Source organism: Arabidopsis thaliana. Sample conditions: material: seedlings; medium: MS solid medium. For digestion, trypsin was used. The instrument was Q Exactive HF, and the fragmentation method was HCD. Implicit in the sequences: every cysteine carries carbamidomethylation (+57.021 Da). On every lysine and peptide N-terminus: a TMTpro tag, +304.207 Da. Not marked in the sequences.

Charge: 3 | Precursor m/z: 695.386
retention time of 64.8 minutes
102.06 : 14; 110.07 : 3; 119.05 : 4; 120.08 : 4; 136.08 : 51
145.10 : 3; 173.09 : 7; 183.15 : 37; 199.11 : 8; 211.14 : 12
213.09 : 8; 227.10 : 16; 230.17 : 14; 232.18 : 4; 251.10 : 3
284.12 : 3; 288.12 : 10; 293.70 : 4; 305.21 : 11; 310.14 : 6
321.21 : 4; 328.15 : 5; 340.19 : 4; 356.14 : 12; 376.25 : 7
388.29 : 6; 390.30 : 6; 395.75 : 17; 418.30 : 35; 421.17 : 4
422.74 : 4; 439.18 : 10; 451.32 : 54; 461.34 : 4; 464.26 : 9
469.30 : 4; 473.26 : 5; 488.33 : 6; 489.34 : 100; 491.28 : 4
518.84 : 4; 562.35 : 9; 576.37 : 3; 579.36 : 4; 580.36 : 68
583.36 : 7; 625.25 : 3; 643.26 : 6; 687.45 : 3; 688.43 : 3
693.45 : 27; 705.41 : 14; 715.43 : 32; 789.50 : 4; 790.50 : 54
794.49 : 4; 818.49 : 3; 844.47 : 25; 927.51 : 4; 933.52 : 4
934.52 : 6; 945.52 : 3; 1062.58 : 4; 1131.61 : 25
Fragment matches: 102.06: immonium E | 136.08: immonium Y | 145.10: internal TA-28 | 173.09: internal TA | 183.15: internal PI-28 | 199.11: internal PE-28 | 211.14: internal PI | 227.10: internal PE | 288.12: internal TAD | 305.21: tag ion | 340.19: internal PIE | 356.14: internal PEE | 390.30: a1 | 395.75: y4(2+) | 418.30: b1 | 451.32: y1 | 461.34: a2 | 489.34: b2 | 562.35: y2-18 | 580.36: y2 | 643.26: internal PEETAD | 693.45: y3 | 715.43: b4 | 790.50: y4 | 844.47: b5 | 927.51: b6-18 | 945.52: b6
Sequence: LAPEETADYPIEK (0.99)
Mods: only the fixed ones; Calculated mass: 2083.1334 Da; Precursor neutral mass: 2083.136 Da
Likely interfering peptide: AISEIDQPETLEK/3 at m/z 694.39, with 576.37: b3 | 705.41: b4 | 794.49: y4 | 818.49: b5 | 933.52: b6